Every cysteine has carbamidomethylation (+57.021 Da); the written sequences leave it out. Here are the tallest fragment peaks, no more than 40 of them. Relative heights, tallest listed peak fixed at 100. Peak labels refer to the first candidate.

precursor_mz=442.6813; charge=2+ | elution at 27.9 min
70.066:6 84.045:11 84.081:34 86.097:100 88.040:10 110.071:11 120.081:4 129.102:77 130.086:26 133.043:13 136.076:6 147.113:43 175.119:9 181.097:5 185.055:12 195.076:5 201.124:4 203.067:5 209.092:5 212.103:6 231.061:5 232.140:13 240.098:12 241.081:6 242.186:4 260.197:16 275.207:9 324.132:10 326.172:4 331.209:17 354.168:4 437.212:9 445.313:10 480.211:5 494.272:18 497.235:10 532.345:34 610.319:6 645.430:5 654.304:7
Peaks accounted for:
ion	m/z
a1+	88.040
imm. C(cam)	133.043
imm. Y	136.076
y1+	175.119
a2+	203.067
b2+	231.061
y2+	232.140
y3+	331.209
y4+	494.272
y5+	654.304
What it could be:
* DDCYVGR (99%)
PTMs: only the fixed ones
Formula: C35H53N11O14S
Mass error: -1.5 ppm
Explained intensity: 17%
Backbone bonds with an ion: 5 of 6
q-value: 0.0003
From protein: Large ribosomal subunit protein uL1m (mRpL1, Q9VHT5)
Position in protein: 84-90
Organism: Drosophila melanogaster
Measured neutral mass: 883.348 Da
Residues whose order the peaks leave open: none

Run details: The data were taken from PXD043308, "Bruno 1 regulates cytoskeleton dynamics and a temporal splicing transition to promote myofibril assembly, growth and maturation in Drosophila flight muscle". The sample comes from Drosophila melanogaster. Sample conditions: material: flight muscle. The digest was prepared with trypsin. Instrument: Q Exactive HF; fragmentation: HCD.